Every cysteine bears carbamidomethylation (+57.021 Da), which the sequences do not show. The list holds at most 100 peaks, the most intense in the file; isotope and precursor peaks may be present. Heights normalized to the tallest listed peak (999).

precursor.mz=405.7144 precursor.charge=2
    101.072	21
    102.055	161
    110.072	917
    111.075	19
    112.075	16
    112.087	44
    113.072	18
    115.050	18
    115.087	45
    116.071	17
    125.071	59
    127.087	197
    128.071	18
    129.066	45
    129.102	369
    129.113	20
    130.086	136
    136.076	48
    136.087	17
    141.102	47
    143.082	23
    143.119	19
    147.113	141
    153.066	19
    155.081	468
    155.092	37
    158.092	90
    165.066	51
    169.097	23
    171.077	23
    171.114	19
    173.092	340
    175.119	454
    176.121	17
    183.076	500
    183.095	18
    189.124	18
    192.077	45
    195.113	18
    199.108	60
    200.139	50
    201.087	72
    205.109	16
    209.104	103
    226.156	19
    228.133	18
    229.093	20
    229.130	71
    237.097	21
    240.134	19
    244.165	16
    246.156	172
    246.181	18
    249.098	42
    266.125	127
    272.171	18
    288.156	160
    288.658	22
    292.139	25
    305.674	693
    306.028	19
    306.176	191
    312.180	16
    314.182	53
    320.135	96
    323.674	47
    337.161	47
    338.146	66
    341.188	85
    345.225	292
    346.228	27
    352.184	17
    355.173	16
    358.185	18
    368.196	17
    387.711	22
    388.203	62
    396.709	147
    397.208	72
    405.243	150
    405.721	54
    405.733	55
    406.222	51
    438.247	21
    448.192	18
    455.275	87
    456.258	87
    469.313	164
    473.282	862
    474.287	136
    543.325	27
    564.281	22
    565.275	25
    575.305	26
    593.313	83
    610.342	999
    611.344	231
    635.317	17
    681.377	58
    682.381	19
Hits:
* (+42.01)-SAHQVAR (high, 90%)
Modifications: acetylation on the N-terminus
Calculated monoisotopic mass: 809.4144 Da
Bond coverage: 6 of 6
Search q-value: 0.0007
Source protein: Pyruvate kinase PKM (PKM, P14618)
Residues whose order the peaks leave open: none
Identified fragments: y5 = 610.342, H immonium = 110.072, y4 = 473.282, y5^2 = 305.674, b2-H2O = 183.076, y1 = 175.119, a2 = 173.092, y3 = 345.225, y5 iso1 = 611.344, y5^2 iso1 = 306.176, y2 = 246.156, a1 = 102.055, precursor-H2O^2 = 396.709, y4 iso1 = 474.287, int HQ = 266.125, int AH = 209.104, b3-H2O = 320.135, y1-NH3 = 158.092, y4-H2O = 455.275, y4-NH3 = 456.258, y5-NH3 = 593.313, b2 = 201.087, precursor-H2O^2 iso1 = 397.208, y2-NH3 = 229.130, b3 = 338.146, y6 = 681.377, int QV-CO = 200.139, int AHQ = 337.161, R-NH3 immonium = 112.087, y3 iso1 = 346.228, b5 = 565.275, Q immonium = 101.072, R immonium = 129.113, int VA = 171.114, H immonium iso1 = 111.075, y6 iso1 = 682.381, int VA-CO = 143.119, b4-H2O = 448.192, int QV = 228.133, y1 iso1 = 176.121

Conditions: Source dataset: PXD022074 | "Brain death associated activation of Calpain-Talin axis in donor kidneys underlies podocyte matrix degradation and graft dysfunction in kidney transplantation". Derived from Homo sapiens. Proteolysis was carried out with trypsin. The peptides were measured on Q Exactive HF.